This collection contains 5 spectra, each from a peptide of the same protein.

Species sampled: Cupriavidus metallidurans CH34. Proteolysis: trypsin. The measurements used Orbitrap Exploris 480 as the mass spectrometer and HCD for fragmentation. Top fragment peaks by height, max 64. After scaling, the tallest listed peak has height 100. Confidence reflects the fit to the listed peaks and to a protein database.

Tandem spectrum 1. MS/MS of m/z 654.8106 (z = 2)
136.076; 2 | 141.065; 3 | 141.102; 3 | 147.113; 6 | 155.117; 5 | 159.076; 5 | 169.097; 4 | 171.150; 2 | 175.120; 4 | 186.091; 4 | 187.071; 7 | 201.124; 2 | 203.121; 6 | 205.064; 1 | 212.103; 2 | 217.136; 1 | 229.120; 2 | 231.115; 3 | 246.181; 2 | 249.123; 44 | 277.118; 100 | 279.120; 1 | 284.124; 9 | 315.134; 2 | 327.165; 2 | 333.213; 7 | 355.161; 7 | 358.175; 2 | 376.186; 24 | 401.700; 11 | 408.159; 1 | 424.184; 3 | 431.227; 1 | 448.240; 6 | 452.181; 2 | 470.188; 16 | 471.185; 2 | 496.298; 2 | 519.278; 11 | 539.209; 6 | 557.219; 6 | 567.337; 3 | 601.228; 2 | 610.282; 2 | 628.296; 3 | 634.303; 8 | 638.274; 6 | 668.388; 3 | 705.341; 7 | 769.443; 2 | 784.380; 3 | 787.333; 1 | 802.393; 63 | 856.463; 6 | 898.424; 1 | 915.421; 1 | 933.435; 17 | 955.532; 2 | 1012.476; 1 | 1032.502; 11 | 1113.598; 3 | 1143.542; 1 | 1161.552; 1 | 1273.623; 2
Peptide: FEVMPADADSVK (99%)
Fragment annotation: {"147.11": "y1", "246.18": "y2", "333.21": "y3", "448.24": "y4", "519.28": "y5", "634.30": "y6", "705.34": "y7", "802.39": "y8", "401.70": "y8 2+", "933.44": "y9", "1032.50": "y10", "1161.55": "y11", "277.12": "b2", "376.19": "b3", "784.38": "y8-H2O", "915.42": "y9-H2O", "1143.54": "y11-H2O", "358.18": "b3-H2O", "249.12": "a2", "141.10": "int. PA-CO", "169.10": "int. PA", "201.12": "int. EV-CO", "203.12": "int. VM-CO", "229.12": "int. EV", "231.12": "int. VM", "284.12": "int. PAD", "355.16": "int. PADA", "470.19": "int. PADAD", "557.22": "int. PADADS"}
Probable co-eluting peptide: GEADGM[Oxidation]IC[Carbamidomethyl]GTVSTTAAHLR (3+, m/z 654.97): y1 175.12, b2 187.07, y4 496.30, y5 567.34, y6 668.39, y8 856.46, y9 955.53, y11 1113.60, y12 1273.62

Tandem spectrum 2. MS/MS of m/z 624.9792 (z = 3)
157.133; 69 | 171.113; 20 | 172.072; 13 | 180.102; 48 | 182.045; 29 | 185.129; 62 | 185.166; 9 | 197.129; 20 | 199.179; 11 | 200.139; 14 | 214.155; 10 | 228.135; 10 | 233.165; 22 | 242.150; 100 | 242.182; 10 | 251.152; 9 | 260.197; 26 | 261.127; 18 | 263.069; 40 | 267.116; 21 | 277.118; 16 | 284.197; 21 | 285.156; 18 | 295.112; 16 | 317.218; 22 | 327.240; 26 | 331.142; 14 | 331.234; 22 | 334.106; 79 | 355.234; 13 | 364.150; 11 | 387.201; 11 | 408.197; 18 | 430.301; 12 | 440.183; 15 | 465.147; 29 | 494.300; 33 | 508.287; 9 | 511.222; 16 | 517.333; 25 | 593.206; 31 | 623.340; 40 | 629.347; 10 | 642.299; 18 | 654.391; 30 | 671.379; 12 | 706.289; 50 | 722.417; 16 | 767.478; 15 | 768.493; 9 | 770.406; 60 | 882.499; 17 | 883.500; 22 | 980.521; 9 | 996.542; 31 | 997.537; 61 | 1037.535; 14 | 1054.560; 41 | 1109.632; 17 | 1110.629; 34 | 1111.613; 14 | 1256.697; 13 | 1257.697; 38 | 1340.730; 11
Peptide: DM[Oxidation]AMQLLGNLFEYALK (99%)
Fragment annotation: {"260.20": "y2", "331.23": "y3", "494.30": "y4", "623.34": "y5", "770.41": "y6", "883.50": "y7", "997.54": "y8", "1054.56": "y9", "263.07": "b2", "334.11": "b3", "465.15": "b4", "593.21": "b5", "706.29": "b6", "1037.54": "y9-NH3", "284.20": "int. LLG", "285.16": "int. LGN", "331.14": "int. AMQ", "364.15": "int. EYA", "440.18": "int. FEY", "511.22": "int. FEYA"}
Probable co-eluting peptide: IAGLLM[Oxidation]FINDIHSLGLK (3+, m/z 624.35): b2 185.13, b3 242.15, y3 317.22, b4 355.23, y4 430.30, y5 517.33, y6 654.39, y7 767.48, y8 882.50, y9 996.54, y10 1109.63, y11 1256.70

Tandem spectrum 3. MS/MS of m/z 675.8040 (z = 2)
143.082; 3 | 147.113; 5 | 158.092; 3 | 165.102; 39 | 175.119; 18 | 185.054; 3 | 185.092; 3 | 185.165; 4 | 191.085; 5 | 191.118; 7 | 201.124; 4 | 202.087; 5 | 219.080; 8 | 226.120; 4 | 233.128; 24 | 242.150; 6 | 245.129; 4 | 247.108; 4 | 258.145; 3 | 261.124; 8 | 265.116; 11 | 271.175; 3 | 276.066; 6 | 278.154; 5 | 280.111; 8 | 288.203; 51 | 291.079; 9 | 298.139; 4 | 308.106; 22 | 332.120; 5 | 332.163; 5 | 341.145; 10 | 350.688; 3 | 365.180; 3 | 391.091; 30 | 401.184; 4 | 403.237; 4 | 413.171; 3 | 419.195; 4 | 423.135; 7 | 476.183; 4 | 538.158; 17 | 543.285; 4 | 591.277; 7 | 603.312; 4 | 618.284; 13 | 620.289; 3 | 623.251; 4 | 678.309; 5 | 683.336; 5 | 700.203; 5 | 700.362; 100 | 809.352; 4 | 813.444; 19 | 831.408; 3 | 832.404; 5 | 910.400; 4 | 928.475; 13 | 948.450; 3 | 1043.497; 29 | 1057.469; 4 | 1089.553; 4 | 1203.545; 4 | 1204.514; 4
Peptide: FC[Carbamidomethyl]DDIPAEDLR (99%)
Fragment annotation: {"175.12": "y1", "288.20": "y2", "403.24": "y3", "603.31": "y5", "700.36": "y6", "350.69": "y6 2+", "813.44": "y7", "928.48": "y8", "1043.50": "y9", "1203.55": "y10", "308.11": "b2", "423.14": "b3", "538.16": "b4", "158.09": "y1-NH3", "271.18": "y2-NH3", "683.34": "y6-NH3", "280.11": "a2", "276.07": "int. C[Carbamidomethyl]D", "298.14": "int. PAE", "391.09": "int. C[Carbamidomethyl]DD"}

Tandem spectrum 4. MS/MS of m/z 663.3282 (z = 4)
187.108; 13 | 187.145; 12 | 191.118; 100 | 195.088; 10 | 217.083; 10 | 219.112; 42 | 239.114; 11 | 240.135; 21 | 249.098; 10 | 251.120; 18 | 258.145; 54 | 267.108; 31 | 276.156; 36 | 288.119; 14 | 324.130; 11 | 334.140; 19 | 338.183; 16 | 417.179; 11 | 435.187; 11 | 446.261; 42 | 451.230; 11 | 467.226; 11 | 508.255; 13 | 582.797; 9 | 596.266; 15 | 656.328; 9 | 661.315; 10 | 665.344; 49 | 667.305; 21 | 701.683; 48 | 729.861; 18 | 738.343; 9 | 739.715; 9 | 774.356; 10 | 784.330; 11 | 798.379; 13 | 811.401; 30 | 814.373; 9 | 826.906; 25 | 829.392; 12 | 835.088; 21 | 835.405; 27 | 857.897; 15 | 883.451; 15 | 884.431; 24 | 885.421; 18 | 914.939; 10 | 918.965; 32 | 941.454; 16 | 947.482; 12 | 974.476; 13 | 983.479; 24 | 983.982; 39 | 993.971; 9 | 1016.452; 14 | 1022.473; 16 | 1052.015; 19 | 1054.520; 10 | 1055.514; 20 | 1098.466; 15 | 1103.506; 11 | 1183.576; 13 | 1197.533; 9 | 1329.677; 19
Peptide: FADTIHEALGHEPERPAAFDGIEK (99%)
Fragment annotation: {"276.16": "y2", "446.26": "y4", "947.48": "y9", "1329.68": "y12", "665.34": "y12 2+", "729.86": "y13 2+", "826.91": "y15 2+", "883.45": "y16 2+", "918.97": "y17 2+", "983.48": "y18 2+", "1052.02": "y19 2+", "701.68": "y19 3+", "811.40": "y22 3+", "835.09": "y23 3+", "219.11": "b2", "334.14": "b3", "435.19": "b4", "814.37": "b7", "885.42": "b8", "1055.51": "b10", "661.32": "b12 2+", "774.36": "b14 2+", "835.41": "b23 3+", "258.15": "y2-H2O", "974.48": "y18-H2O 2+", "417.18": "b4-H2O", "191.12": "a2", "195.09": "int. GH", "217.08": "int. DT", "239.11": "int. HE-CO", "240.14": "int. PAA", "249.10": "int. HE-H2O", "267.11": "int. HE", "288.12": "int. ADT", "324.13": "int. GHE", "451.23": "int. IHEA", "467.23": "int. DTIH", "983.98": "y18 2+ isotope"}

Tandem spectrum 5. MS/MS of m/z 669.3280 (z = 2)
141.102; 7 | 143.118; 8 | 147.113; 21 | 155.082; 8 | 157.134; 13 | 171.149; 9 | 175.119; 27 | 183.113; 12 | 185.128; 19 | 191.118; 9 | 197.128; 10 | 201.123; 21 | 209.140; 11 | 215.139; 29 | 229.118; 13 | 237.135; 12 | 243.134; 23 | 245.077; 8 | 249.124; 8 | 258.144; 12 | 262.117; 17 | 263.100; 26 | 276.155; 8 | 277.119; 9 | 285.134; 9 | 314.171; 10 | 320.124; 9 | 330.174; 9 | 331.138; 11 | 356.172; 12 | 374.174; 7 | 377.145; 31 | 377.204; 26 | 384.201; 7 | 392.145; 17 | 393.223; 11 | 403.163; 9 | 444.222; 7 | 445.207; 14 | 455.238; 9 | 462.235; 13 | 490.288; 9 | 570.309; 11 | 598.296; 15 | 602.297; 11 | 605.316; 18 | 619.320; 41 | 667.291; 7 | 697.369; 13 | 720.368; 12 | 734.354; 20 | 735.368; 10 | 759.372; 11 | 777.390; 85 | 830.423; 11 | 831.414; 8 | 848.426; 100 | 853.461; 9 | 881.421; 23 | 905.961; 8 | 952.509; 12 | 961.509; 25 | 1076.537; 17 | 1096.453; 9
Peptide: GGFDLAGTPEFAR (99%)
Fragment annotation: {"175.12": "y1", "393.22": "y3", "619.32": "y5", "720.37": "y6", "777.39": "y7", "848.43": "y8", "961.51": "y9", "1076.54": "y10", "262.12": "b3", "377.15": "b4", "602.30": "y5-NH3", "759.37": "y7-H2O", "830.42": "y8-H2O", "320.12": "int. GFD", "374.17": "int. PEF", "445.21": "int. PEFA"}
Probable co-eluting peptide: LEAFHVVGVKPGFNNHEENGQSAFEDITEK (5+, m/z 669.33): y1 147.11, b2 243.13, y2 276.16, b3 314.17, y3 377.20, y4 490.29, b5 598.30, y5 605.32, b6 697.37, y6 734.35, b8 853.46, y7 881.42

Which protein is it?
Threonine synthase (thrC, Q1LLY2).

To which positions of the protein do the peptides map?
FCDDIPAEDLR (62-72), DMAMQLLGNLFEYALK (125-140), GGFDLAGTPEFAR (358-370), FADTIHEALGHEPERPAAFDGIEK (433-456), FEVMPADADSVK (461-472).

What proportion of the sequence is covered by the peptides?
Sequence coverage: 76/481 residues, 16%.